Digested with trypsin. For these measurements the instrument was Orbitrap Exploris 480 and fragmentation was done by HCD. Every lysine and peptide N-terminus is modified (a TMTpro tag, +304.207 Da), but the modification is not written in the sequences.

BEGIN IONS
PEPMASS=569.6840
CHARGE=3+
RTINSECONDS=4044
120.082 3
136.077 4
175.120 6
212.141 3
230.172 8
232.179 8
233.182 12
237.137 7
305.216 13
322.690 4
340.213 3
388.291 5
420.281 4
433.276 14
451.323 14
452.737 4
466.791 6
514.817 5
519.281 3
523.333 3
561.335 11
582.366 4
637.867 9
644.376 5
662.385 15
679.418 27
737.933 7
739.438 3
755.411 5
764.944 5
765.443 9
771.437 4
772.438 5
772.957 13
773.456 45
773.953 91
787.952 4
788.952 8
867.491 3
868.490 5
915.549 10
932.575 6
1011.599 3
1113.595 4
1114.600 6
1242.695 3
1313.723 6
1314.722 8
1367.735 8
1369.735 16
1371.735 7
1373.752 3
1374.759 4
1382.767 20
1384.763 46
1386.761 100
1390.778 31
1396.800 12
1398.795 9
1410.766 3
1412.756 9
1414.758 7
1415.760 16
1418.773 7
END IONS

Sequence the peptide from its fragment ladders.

The precursor has m/z 569.6840 and charge 3+, which gives a neutral mass of 1706.030 Da.

y ions: C-terminus first, starting mass water plus a proton (19.018):
y1 451.323: +432.305 = K(+304.21)
y2 582.366: +131.043 = M
y3 679.418: +97.052 = P
y5 932.575: +253.157 = a gap, perhaps P + R
Whole peptide (MH+) minus the last y ion: 774.46 = a stretch that the mass alone does not identify

From the N-terminus, the b series, with one proton (1.007) as its origin:
b1 433.276: +432.269 = Q with the terminal +304.21
b2 561.335: +128.059 = Q
b3 662.385: +101.050 = T

From b 662.385, y 932.575 and the neutral mass: 113.08 = L/I

Result: QQTL{253.157}PMK, incomplete where a mass is shown. Leu and Ile weigh the same, so both are written L.

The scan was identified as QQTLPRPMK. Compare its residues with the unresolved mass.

253.157: PR, 253.154 by calculation
The whole peptide comes to 1706.016 Da, against 1706.030 measured.

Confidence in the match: 0.99
Fragment annotation:
intact tag: 305.216
y_3++: 340.213
b_1+: 433.276
y_1+: 451.323
y_5++: 466.791
b_6++: 514.817
y_6++: 523.333
b_2+: 561.335
y_2+: 582.366
b_3-H2O+: 644.376
b_3+: 662.385
y_3+: 679.418
y_5-NH3+: 915.549
y_5+: 932.575
b_6-NH3+: 1011.599